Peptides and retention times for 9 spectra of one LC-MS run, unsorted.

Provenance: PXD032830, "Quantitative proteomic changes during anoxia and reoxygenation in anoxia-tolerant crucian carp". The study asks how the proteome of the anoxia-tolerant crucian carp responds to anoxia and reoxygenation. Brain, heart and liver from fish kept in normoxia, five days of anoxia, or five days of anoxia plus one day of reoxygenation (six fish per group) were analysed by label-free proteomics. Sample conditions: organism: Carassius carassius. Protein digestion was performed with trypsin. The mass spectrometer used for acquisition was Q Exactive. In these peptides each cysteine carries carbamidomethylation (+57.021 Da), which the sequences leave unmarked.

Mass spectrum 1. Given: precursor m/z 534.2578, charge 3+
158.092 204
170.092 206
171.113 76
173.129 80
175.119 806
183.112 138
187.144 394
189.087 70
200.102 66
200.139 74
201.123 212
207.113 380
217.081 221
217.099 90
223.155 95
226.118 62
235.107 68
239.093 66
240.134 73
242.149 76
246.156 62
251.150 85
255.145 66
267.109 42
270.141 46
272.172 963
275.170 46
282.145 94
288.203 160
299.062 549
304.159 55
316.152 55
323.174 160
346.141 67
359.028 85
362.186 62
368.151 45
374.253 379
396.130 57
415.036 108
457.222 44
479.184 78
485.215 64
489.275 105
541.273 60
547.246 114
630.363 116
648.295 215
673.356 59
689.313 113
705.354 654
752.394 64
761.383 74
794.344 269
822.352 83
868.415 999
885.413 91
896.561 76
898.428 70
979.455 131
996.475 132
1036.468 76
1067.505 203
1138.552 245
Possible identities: {"FSEVAAQYSEDKAR": "99%"}
Peaks accounted for: y_7 868.42; y_1 175.12; y_6 705.35; a_2 207.11; y_3 374.25; y_10 1138.55; internal SE 217.08; y_1-NH3 158.09; y_9 1067.51; y_8 996.48; y_8-NH3 979.46; y_4 489.28; b_2-H2O 217.10; internal VA 171.11; internal VAA 242.15; internal KA 200.14; internal SE-CO 189.09; b_2 235.11; b_3-H2O 346.14; internal AQ 200.10; y_2 246.16; internal SEV 316.15
tR = 24.0 min

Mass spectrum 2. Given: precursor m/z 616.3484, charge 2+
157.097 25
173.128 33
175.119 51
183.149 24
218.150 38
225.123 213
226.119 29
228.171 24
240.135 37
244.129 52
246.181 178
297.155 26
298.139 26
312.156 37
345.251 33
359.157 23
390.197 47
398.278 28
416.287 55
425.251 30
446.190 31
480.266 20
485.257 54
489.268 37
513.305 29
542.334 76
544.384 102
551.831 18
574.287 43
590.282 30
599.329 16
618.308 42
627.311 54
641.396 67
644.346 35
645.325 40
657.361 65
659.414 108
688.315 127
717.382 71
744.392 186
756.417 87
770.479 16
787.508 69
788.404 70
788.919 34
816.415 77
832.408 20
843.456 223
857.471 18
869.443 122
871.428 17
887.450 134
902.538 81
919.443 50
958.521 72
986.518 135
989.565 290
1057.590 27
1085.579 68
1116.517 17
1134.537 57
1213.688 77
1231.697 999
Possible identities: {"(+42.01)-SLSDKDKAVVK": "99%"}
Peaks accounted for: precursor 1231.70; y_9 989.57; b_2-H2O 225.12; y_2 246.18; b_9 986.52; b_8 887.45; b_6 688.32; b_8-H2O 869.44; y_6 659.41; y_5 544.38; y_8 902.54; b_7 816.42; a_9 958.52; y_7 787.51; b_10 1085.58; y_6-H2O 641.40; y_4 416.29; b_9-NH3²⁺ 485.26; b_3-H2O 312.16; y_3 345.25; internal SDKD 446.19; y_4-H2O 398.28; a_10 1057.59; y_2-H2O 228.17; internal DKD 359.16; y_10²⁺ 551.83; y_7-NH3 770.48
tR = 17.0 min

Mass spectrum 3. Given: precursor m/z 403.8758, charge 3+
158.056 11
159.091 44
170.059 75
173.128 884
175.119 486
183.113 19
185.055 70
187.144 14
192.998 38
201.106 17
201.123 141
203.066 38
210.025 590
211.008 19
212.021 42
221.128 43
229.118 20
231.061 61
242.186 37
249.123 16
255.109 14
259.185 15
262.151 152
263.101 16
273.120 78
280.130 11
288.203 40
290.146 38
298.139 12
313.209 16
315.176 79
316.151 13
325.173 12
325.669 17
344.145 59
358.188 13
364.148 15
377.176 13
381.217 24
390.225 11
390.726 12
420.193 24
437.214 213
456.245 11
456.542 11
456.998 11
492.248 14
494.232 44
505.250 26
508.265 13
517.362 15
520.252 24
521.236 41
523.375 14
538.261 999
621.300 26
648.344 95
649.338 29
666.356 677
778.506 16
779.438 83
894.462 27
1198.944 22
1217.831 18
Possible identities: {"SLDDIKTFDR": "99%"}
Peaks accounted for: y_4 538.26; a_2 173.13; y_5 666.36; y_1 175.12; y_3 437.21; b_2 201.12; y_5-H2O 648.34; y_6 779.44; y_2-NH3 273.12; internal DD 231.06; internal LDD 344.15; internal TF-CO 221.13; y_4-NH3 521.24; internal DD-CO 203.07; y_2 290.15; internal IK 242.19; y_7 894.46; y_8²⁺ 505.25; y_6-H2O²⁺ 381.22; y_4-H2O 520.25; internal LD 229.12; b_2-H2O 183.11; internal FD 263.10; internal TF 249.12; internal TFD 364.15; internal KTFD 492.25; b_3 316.15; b_3-H2O 298.14; y_6²⁺ 390.23
tR = 42.3 min

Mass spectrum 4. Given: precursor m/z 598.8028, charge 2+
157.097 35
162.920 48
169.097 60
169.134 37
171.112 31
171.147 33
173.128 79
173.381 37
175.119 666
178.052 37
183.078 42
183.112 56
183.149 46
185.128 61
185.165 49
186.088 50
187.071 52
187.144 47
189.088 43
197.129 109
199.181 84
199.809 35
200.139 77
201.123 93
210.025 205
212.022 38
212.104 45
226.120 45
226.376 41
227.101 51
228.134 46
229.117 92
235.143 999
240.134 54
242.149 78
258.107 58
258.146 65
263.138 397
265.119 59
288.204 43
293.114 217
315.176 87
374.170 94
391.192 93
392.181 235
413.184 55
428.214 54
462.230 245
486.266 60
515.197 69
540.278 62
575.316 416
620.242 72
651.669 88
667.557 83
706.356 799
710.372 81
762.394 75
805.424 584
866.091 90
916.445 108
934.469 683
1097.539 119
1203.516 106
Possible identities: {"VYEVMLATDR": "99%"}
Peaks accounted for: a_2 235.14; y_6 706.36; y_8 934.47; y_1 175.12; y_7 805.42; y_5 575.32; b_2 263.14; y_4 462.23; b_3 392.18; internal YE 293.11; y_9 1097.54; y_8-H2O 916.45; b_3-H2O 374.17; y_3 391.19; internal EV-CO 201.12; internal EV 229.12; internal LA 185.13; internal YE-CO 265.12
tR = 58.0 min

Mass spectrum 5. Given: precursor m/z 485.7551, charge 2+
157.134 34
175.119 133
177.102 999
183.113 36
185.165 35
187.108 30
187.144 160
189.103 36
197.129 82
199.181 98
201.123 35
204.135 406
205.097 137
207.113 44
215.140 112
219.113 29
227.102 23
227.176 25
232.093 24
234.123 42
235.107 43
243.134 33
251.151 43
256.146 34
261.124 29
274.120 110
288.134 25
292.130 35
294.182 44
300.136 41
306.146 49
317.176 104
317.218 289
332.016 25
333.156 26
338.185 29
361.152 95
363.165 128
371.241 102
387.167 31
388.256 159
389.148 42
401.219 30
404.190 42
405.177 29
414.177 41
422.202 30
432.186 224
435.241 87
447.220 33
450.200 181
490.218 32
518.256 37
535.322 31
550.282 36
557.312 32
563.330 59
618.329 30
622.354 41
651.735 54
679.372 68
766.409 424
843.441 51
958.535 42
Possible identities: {"GFSGSFAIGK": "99%"}
Peaks accounted for: a_2 177.10; y_8 766.41; y_2 204.14; y_3 317.22; y_4 388.26; b_2 205.10; internal GSFA 363.17; b_3-H2O 274.12; y_7 679.37; internal SFA 306.15; internal FS-CO 207.11; internal FS 235.11; y_6 622.35; b_3 292.13; y_5 535.32; y_2-NH3 187.11; internal FA 219.11; internal SFA-H2O 288.13; internal SGS 232.09
tR = 54.7 min

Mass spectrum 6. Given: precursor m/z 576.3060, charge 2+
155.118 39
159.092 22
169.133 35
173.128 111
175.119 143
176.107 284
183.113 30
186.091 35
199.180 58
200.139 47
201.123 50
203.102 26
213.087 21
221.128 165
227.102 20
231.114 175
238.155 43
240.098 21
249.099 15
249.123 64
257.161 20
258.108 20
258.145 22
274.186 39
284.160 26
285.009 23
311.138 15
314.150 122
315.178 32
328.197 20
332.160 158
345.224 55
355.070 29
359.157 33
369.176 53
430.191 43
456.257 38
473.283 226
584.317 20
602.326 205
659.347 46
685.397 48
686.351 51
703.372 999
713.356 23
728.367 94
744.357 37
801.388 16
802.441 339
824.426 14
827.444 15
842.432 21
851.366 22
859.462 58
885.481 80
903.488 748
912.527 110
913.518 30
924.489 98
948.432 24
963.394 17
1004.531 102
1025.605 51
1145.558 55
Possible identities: {"FTTVTEQAVR": "99%"}
Peaks accounted for: y_6 703.37; y_8 903.49; y_7 802.44; y_4 473.28; y_5 602.33; b_2-H2O 231.11; a_2 221.13; b_3-H2O 332.16; y_1 175.12; internal TV-CO 173.13; y_9 1004.53; y_8-H2O 885.48; b_2 249.12; y_3 345.22; y_6-NH3 686.35; internal TV 201.12; internal TEQA 430.19; y_2 274.19; y_4-NH3 456.26; internal TEQ 359.16; internal TV-H2O 183.11; internal TT 203.10; internal EQ-H2O 240.10; y_2-NH3 257.16; y_3-NH3 328.20; internal EQ 258.11; y_5-H2O 584.32
tR = 28.4 min

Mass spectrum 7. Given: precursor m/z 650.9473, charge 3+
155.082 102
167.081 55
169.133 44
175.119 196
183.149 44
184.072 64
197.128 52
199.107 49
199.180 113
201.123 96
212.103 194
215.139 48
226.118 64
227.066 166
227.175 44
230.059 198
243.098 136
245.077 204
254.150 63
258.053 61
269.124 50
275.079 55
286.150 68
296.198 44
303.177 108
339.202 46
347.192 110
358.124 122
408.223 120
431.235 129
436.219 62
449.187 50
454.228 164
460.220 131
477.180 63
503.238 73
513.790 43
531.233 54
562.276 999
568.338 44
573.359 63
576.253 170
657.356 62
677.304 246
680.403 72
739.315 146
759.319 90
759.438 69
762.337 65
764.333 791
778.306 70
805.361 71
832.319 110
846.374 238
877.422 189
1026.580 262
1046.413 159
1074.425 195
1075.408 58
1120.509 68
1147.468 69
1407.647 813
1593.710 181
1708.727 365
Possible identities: {"(+42.01)-AEDADMRNELSDMQQR": "99%"}
Peaks accounted for: y_4 562.28; y_11 1407.65; y_6 764.33; y_14 1708.73; y_5 677.30; internal ED 245.08; y_1 175.12; b_9 1074.43; y_7 877.42; y_13 1593.71; internal ED-H2O 227.07; b_2 243.10; y_3 431.24; b_3 358.12; y_2 303.18; internal LS 201.12; y_2-NH3 286.15; y_9 1120.51; internal MRNE 531.23
tR = 71.9 min

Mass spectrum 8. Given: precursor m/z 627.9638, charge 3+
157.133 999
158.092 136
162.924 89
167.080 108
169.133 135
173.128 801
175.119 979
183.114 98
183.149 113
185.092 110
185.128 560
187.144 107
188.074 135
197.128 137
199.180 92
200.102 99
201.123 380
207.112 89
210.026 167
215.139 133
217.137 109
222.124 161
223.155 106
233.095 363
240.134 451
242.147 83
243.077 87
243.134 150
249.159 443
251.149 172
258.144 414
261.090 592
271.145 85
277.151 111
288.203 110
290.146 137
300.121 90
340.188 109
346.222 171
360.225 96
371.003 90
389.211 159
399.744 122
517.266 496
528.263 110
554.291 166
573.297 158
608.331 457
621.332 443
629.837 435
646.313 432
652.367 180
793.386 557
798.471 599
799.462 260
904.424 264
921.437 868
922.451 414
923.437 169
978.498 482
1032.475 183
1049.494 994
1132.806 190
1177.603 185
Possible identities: {"ALMEMEKQQFEQVDR": "99%"}
Peaks accounted for: a_2 157.13; y_8 1049.49; y_1 175.12; y_7 921.44; b_2 185.13; y_6 793.39; y_4 517.27; y_5 646.31; y_7-NH3 904.42; y_9 1177.60; y_8-NH3 1032.48; y_3 389.21; y_2 290.15; y_1-NH3 158.09
tR = 57.9 min

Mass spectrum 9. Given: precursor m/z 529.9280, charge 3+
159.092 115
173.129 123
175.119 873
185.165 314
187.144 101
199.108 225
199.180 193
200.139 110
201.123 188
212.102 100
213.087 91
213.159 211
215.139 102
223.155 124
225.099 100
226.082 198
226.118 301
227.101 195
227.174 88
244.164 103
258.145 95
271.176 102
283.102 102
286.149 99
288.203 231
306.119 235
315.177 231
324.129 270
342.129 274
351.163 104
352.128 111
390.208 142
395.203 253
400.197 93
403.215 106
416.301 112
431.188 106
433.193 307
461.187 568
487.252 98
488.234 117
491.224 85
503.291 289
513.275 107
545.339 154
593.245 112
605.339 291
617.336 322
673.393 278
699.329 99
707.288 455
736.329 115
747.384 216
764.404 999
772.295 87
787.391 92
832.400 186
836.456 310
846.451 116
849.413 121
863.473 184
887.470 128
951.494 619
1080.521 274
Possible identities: {"HADHYTVFNLSQR": "99%"}
Peaks accounted for: y_6 764.40; y_1 175.12; b_4 461.19; b_6-H2O 707.29; y_5 617.34; a_4 433.19; y_4 503.29; b_3 324.13; b_3-H2O 306.12; y_6-NH3 747.38; y_7 863.47; y_3 390.21; y_7-NH3 846.45; y_2-NH3 286.15
tR = 36.7 min